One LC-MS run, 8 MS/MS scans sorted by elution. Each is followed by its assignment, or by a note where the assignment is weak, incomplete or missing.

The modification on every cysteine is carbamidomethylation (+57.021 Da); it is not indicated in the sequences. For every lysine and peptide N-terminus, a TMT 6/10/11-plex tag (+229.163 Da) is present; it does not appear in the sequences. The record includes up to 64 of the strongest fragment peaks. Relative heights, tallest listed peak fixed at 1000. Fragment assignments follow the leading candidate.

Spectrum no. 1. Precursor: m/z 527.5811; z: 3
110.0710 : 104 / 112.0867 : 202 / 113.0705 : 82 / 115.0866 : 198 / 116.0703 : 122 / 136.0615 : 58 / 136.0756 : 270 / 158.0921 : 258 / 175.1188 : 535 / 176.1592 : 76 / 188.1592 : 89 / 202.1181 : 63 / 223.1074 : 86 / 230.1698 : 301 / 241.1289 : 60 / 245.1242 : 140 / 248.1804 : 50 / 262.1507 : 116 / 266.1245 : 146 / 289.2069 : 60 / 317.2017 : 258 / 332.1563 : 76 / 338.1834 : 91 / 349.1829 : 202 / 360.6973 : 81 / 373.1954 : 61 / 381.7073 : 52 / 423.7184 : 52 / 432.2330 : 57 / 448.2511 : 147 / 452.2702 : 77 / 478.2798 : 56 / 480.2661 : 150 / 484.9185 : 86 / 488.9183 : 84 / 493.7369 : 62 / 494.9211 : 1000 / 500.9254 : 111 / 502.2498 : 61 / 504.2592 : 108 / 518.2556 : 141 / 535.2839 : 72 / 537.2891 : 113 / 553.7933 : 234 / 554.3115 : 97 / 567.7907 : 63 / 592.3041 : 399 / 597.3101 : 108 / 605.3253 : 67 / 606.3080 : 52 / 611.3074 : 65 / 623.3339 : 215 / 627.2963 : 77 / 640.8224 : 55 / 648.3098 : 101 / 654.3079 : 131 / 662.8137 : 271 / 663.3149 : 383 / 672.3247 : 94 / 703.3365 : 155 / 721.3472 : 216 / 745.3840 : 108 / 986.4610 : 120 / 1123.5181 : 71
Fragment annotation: immonium R-NH3 112.0867, immonium Y 136.0756, y1-NH3+ 158.0921, y1+ 175.1188, whole tag 230.1698, y2-NH3+ 245.1242, y2+ 262.1507, a1+ 289.2069, b1+ 317.2017, y3-NH3+ 332.1563, y3+ 349.1829, b5-H3PO4++ 381.7073, y4+ 448.2511, a2+ 452.2702, b2+ 480.2661, p-H3PO4+++ 494.9211, y10-H3PO4++ 502.2498, y5-NH3+ 518.2556, y5+ 535.2839, b3+ 537.2891, b9-H3PO4++ 567.7907, y6+ 592.3041, b4-H3PO4+ 606.3080, b10-H3PO4++ 611.3074, y7-H2O+ 703.3365, y7+ 721.3472
Matches:
* SYGS(ph)REGSVSSR: 0.99

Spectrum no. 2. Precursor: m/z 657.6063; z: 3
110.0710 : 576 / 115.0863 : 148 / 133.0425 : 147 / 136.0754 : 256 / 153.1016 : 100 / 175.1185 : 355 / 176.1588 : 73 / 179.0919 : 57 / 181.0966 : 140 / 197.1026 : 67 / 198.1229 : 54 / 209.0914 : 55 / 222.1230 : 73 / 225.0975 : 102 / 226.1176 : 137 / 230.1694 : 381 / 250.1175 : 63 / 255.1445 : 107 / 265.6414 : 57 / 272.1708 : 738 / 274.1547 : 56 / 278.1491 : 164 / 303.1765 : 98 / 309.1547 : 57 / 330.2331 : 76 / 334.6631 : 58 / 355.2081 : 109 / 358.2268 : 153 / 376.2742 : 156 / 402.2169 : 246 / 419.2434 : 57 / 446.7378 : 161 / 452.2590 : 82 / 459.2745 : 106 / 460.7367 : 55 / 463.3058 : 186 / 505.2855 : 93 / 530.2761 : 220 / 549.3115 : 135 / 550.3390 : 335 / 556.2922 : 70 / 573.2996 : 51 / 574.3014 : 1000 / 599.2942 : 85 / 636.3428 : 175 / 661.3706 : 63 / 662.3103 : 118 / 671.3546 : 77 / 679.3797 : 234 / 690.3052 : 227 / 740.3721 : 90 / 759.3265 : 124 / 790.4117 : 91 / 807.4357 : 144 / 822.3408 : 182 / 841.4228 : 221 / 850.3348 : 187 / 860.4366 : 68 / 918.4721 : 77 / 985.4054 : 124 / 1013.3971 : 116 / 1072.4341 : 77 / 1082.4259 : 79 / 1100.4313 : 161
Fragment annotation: immonium H 110.0710, immonium C(cam) 133.0425, immonium Y 136.0754, y1+ 175.1185, whole tag 230.1694, y2-NH3+ 255.1445, y2+ 272.1708, y3-H3PO4+ 355.2081, b2+ 402.2169, y4-H3PO4+ 452.2590, b3+ 530.2761, y5-H3PO4+ 549.3115, y6-H3PO4+ 636.3428, a4+ 662.3103, b4+ 690.3052, a5+ 822.3408, b5+ 850.3348, y8-H3PO4+ 860.4366, a6+ 985.4054, b6+ 1013.3971, a7+ 1072.4341, b7-H2O+ 1082.4259, b7+ 1100.4313
Matches:
* GDQCCYSHSPPT(ph)PR: 0.98

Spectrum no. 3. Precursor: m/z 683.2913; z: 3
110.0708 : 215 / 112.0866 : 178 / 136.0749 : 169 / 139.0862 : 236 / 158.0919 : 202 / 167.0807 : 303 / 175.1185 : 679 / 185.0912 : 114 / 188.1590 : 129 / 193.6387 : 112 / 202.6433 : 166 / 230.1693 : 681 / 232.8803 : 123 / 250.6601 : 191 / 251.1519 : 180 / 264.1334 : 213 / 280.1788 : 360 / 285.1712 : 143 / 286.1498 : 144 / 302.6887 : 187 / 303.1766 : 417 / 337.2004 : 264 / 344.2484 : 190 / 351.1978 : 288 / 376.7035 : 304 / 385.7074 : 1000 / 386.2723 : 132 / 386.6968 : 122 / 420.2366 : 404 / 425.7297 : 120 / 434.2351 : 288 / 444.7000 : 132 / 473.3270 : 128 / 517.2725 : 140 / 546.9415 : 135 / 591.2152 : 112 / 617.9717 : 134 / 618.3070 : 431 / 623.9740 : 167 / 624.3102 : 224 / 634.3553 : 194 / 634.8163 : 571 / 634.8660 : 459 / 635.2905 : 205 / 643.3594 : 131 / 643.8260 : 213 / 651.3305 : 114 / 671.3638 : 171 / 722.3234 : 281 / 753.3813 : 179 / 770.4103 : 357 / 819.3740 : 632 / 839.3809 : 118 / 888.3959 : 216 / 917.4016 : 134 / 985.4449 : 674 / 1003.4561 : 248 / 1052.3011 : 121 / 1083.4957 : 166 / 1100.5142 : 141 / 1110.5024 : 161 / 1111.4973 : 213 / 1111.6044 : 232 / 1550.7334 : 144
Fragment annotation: immonium R-NH3 112.0866, y1-NH3+ 158.0919, y1+ 175.1185, b1++ 193.6387, whole tag 230.1693, b2++ 250.6601, b3-H2O++ 285.1712, y2-NH3+ 286.1498, y2+ 303.1766, b4++ 351.1978, b5-H3PO4++ 385.7074, b1+ 386.2723, b6-H3PO4++ 434.2351, y8-H3PO4++ 444.7000, y5+ 635.2905, y6+ 722.3234, b5-H3PO4+ 770.4103, y7+ 819.3740, y8-H3PO4+ 888.3959, y9-H3PO4+ 985.4449
Matches:
* RNSNS(ph)PPS(ph)PSSMNQR: 0.95

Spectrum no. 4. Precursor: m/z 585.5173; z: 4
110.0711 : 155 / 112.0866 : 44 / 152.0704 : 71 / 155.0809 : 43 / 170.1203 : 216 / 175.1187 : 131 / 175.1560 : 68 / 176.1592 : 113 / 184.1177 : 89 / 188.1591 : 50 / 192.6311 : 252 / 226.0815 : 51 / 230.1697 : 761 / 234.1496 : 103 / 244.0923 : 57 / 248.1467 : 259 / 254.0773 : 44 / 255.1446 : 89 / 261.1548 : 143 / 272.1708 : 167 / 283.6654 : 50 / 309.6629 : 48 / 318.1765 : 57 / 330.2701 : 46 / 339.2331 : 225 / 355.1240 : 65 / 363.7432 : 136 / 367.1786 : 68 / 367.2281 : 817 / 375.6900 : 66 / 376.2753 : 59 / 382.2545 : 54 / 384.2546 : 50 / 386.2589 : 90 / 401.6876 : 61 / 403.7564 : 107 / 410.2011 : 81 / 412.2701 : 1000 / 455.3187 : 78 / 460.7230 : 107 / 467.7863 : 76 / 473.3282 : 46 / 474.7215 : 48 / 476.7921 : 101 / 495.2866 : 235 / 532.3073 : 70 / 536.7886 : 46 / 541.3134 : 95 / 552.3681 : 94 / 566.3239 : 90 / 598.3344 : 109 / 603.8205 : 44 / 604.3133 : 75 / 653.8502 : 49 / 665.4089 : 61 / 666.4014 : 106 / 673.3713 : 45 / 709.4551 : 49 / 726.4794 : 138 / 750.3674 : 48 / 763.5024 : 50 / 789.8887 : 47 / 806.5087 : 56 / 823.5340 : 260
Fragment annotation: immonium H 110.0711, immonium R-NH3 112.0866, y1+ 175.1187, b1++ 184.1177, int(EN-H2O) 226.0815, whole tag 230.1697, int(EN) 244.0923, b2++ 248.1467, y2-NH3+ 255.1446, y2+ 272.1708, b3++ 283.6654, b4-H3PO4++ 318.1765, a1+ 339.2331, y4++ 363.7432, b1+ 367.2281, b5-H3PO4++ 375.6900, y5-NH3++ 403.7564, y5++ 412.2701, int(PK) 455.3187, y6-H2O++ 467.7863, y6++ 476.7921, b2+ 495.2866, y7-H2O++ 532.3073, y7++ 541.3134, int(PPK) 552.3681, b3+ 566.3239, y8++ 598.3344, y9-H2O++ 653.8502, y4-NH3+ 709.4551, y4+ 726.4794, b5-H3PO4+ 750.3674, y5-NH3+ 806.5087, y5+ 823.5340
Matches:
* HQAS(ph)DS(ph)ENEEPPKPR: 0.99

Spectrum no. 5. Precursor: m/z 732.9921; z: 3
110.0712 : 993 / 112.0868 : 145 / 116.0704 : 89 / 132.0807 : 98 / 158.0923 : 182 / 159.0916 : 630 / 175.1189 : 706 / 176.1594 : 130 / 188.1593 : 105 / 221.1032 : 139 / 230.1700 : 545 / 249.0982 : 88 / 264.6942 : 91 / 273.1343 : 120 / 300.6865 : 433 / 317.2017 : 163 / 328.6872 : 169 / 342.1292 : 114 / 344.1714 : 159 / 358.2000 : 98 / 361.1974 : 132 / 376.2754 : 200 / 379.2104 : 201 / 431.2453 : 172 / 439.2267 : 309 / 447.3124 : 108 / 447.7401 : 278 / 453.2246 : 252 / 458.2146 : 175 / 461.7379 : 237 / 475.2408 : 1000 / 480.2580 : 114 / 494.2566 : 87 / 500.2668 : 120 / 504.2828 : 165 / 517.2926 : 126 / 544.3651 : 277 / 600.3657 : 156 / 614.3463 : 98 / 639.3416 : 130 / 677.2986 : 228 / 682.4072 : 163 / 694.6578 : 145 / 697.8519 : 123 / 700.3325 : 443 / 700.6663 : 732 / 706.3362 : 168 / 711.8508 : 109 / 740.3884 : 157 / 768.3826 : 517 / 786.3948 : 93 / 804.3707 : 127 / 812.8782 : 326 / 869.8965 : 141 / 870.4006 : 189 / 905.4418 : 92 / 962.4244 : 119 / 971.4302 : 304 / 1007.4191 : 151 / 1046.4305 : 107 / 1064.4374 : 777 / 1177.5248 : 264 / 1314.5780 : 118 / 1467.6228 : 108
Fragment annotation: immonium H 110.0712, immonium R-NH3 112.0868, y1-NH3+ 158.0923, immonium W 159.0916, y1+ 175.1189, whole tag 230.1700, b1+ 317.2017, b4-H3PO4++ 328.6872, y2-NH3+ 344.1714, y2+ 361.1974, b2+ 431.2453, y3-NH3+ 458.2146, b6-H3PO4++ 461.7379, y3+ 475.2408, b3-H3PO4+ 500.2668, y5+ 677.2986, p-H3PO4+++ 700.3325, p-H3PO4+++ 13C 700.6663, b12-H3PO4++ 711.8508, b14-H3PO4++ 812.8782, b15-H3PO4++ 869.8965, b15-H3PO4++ 13C 870.4006, y9+ 1007.4191, y10-H2O+ 1046.4305, y10+ 1064.4374, y11+ 1177.5248, y12+ 1314.5780
Matches:
* SNS(ph)REHLGGGSESDNWR: 0.98

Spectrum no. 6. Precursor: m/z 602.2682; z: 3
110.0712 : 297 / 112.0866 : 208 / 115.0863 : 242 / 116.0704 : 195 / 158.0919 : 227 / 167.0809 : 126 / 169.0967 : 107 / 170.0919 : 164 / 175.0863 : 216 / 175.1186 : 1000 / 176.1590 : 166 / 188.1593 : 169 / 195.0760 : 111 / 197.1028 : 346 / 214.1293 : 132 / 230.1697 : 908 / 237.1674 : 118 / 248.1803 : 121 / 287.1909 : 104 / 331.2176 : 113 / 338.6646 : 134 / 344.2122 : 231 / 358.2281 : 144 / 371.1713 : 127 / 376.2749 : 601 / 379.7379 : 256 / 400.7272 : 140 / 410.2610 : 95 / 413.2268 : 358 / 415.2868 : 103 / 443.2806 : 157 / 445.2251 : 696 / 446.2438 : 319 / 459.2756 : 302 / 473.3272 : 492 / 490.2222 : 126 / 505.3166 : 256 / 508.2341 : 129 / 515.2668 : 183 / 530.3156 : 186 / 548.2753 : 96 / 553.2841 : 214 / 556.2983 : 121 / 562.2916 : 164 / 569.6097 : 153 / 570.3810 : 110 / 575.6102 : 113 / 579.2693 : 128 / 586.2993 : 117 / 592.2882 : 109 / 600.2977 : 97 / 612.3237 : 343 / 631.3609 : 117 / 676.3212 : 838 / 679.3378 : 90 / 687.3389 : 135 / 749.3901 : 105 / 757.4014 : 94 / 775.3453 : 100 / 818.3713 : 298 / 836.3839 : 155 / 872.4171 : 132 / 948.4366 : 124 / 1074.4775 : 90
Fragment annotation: immonium R-NH3 112.0866, y1-NH3+ 158.0919, y1+ 175.1186, whole tag 230.1697, b1+ 331.2176, y5++ 338.6646, y7-CH4SO++ 413.2268, y7++ 445.2251, b2+ 446.2438, y3-H2O+ 490.2222, y3+ 508.2341, b3-H3PO4+ 515.2668, p-H3PO4+++ 569.6097, y4+ 579.2693, b10-H3PO4++ 600.2977, y5-CH4SO+ 612.3237, y5+ 676.3212, b6-H3PO4+ 818.3713, y7-NH3+ 872.4171, y9-NH3+ 1074.4775
Matches:
* TDS(ph)TSDGRPAWM(ox)R: 0.85
* TDST(ph)SDGRPAWM(ox)R: 0.10
Positional isomers that this scan does not fully resolve.

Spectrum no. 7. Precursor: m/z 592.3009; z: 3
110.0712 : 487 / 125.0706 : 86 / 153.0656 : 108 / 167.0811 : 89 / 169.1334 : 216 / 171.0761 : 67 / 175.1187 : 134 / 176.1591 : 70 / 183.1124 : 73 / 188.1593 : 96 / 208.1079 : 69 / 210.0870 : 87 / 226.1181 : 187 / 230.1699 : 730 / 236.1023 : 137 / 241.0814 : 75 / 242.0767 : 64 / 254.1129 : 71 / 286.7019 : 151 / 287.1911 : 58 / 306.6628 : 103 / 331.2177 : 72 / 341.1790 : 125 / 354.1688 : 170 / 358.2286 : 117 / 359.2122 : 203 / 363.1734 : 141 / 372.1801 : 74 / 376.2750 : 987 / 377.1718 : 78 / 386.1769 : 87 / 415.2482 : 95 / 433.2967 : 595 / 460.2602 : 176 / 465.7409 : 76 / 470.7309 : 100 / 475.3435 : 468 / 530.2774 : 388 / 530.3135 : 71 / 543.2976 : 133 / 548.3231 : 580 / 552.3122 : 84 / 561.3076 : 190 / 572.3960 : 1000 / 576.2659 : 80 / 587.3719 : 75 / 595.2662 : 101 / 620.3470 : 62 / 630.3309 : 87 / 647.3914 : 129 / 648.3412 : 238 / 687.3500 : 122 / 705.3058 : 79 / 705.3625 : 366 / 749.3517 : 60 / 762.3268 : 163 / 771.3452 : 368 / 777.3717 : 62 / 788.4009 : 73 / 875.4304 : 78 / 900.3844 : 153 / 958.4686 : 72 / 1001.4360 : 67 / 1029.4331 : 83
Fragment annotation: whole tag 230.1699, y3++ 286.7019, a1+ 331.2177, b1+ 359.2122, y1+ 376.2750, b2+ 460.2602, y2+ 475.3435, b3-H2O+ 543.2976, b3+ 561.3076, y3+ 572.3960, a4+ 620.3470, b4-H2O+ 630.3309, b4+ 648.3412, b5-H2O+ 687.3500, b5+ 705.3625, b6-H2O+ 788.4009, b7-H3PO4+ 875.4304
Matches:
* ETTSGTS(ph)TEPVK: 0.55
* ETTSGTST(ph)EPVK: 0.30
* ETTSGT(ph)STEPVK: 0.15
Positional isomers that this scan does not fully resolve.

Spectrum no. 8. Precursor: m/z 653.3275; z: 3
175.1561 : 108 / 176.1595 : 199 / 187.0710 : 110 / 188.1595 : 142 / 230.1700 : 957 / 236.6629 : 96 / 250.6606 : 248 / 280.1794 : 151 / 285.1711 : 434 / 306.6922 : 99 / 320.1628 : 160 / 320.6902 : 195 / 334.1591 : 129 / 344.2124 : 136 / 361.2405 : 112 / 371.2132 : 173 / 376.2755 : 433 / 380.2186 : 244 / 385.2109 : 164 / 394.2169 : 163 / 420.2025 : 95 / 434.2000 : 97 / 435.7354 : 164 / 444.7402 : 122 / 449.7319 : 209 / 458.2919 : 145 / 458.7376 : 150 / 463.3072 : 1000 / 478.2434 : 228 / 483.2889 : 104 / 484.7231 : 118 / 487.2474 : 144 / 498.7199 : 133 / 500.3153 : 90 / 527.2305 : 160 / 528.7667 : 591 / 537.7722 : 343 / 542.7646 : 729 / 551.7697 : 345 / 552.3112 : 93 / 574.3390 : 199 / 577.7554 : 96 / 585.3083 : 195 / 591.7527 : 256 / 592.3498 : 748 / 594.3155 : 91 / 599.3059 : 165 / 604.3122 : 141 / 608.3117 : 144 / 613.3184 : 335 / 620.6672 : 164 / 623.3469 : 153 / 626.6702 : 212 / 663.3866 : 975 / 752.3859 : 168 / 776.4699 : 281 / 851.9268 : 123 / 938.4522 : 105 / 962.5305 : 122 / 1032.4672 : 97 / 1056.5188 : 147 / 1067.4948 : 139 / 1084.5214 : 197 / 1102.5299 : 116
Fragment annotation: int(EG) 187.0710, whole tag 230.1700, b2++ 250.6606, b3-H3PO4++ 285.1711, b4-H3PO4++ 320.6902, b3++ 334.1591, b1+ 344.2124, y1+ 376.2755, b5-H3PO4++ 385.2109, b5++ 434.2000, b6-H3PO4++ 449.7319, y2+ 463.3072, b7-H3PO4++ 478.2434, b2-NH3+ 483.2889, b6++ 498.7199, b2+ 500.3153, b7++ 527.2305, b8-H3PO4++ 542.7646, y3-H2O+ 574.3390, b8++ 591.7527, y3+ 592.3498, b9-H3PO4++ 599.3059, p-H3PO4+++ 620.6672, y4+ 663.3866, y5+ 776.4699, y7+ 962.5305, b8-H3PO4+ 1084.5214
Matches:
* NRS(ph)AEEGELAESK: 0.99

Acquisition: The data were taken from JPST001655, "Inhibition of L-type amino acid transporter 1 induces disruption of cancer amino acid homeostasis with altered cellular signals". The sample was prepared from Homo sapiens. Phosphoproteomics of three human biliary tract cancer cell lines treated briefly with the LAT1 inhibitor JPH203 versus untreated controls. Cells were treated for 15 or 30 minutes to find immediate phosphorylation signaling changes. Experimental condition: material: biliary tract cancer cells; strain: KKU-100; time: 30 min; extract: Fe(III)-IMAC phosphopeptide enrichment. The digesting enzyme was trypsin. Which instrument? Q Exactive.